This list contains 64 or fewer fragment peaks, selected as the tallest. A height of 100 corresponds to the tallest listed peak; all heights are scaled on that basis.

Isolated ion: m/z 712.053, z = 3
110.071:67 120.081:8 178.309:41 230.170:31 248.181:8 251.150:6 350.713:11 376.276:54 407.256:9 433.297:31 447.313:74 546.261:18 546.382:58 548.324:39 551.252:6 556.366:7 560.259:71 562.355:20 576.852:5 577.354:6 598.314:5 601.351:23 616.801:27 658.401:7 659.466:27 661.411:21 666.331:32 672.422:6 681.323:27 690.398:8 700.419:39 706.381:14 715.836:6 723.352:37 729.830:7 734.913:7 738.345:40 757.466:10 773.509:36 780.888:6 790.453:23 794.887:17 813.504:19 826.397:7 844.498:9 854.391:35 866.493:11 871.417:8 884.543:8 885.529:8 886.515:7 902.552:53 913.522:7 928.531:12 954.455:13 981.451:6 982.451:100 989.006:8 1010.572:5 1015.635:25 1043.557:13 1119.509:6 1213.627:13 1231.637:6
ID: [+229.1629]-AYSN[+0.9840]GMQHLENLVAK[+229.1629]
Match confidence: 95%
Other candidates: -
Formula: C88[13C]8H154N22[15N]2O28S; Explained intensity: 66%; Neutral mass: 2133.137 Da; Order taken from the database: A1-N4
Interpreted peaks: y1 376.276 | y2 447.313 | y3 546.382 | y4 659.466 | y5 773.509 | y6 902.552 | y7 1015.635 | y8 2+ 576.852 | y11 2+ 734.913 | b4 666.331 | b5 723.352 | b6 854.391 | b7 982.451 | b8 1119.509 | b8 2+ 560.259 | b9 2+ 616.801 | b10 2+ 681.323 | b11 2+ 738.345 | b12 2+ 794.887 | y6-H2O 884.543 | y6-NH3 885.529 | b8-H2O 2+ 551.252 | b11-NH3 2+ 729.830 | b14-NH3 2+ 871.417 | a6 826.397 | a7 954.455 | p-NH3 3+ 706.381 | internal HL 251.150 | imm. H 110.071 | whole tag 230.170 | y8 2+ M+1 577.354

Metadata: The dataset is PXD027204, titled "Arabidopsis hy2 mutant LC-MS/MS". Organism of origin: Arabidopsis thaliana. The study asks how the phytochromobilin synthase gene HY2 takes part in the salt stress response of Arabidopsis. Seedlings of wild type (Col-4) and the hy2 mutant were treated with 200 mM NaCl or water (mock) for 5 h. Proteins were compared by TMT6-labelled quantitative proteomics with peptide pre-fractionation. Enzyme: trypsin. Spectra were acquired by HCD fragmentation; the instrument was Orbitrap Fusion Lumos.